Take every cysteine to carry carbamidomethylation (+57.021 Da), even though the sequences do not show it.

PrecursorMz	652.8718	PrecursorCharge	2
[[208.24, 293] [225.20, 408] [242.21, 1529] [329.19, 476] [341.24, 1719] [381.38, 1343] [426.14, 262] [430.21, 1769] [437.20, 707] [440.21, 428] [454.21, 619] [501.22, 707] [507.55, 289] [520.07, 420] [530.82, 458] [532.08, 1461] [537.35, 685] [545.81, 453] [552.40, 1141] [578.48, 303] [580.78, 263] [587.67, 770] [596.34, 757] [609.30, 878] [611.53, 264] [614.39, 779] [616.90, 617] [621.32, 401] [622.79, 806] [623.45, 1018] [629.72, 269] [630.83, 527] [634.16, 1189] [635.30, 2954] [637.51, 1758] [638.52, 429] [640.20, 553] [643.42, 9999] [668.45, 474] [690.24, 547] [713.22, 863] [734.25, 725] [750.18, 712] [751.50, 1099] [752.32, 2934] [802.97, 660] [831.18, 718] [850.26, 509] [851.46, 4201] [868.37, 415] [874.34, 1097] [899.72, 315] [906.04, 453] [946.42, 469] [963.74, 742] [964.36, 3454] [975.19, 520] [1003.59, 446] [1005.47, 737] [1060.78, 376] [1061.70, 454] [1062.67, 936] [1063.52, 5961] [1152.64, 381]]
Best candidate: IQVLVEADHFK(+6), probability 0.99
Calculated monoisotopic mass: 1303.7232 Da; Matched intensity: 50%
Fragment matches:
m/z 643.42: parent-18^2+
m/z 1063.52: y(9)
m/z 851.46: y(7)
m/z 964.36: y(8)
m/z 752.32: y(6)
m/z 341.24: b(3)
m/z 242.21: b(2)
m/z 552.40: y(4)
m/z 623.45: y(5)
m/z 596.34: y(10)^2+
m/z 1005.47: b(9)
m/z 454.21: b(4)
m/z 868.37: b(8)
m/z 225.20: b(2)-17
m/z 1152.64: b(10)

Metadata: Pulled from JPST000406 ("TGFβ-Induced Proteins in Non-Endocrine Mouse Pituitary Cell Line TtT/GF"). Sample organism: Mus musculus. The sample: strain: TtT/GF; material: cultured cells; silac mix: vehicle (light) and SB431542 TGFβ receptor I inhibitor (heavy); fraction: fraction 10. Proteins were subjected to digestion with trypsin. Instrument used: LTQ Orbitrap. MS2 resolution: low (0.5 m/z tolerance).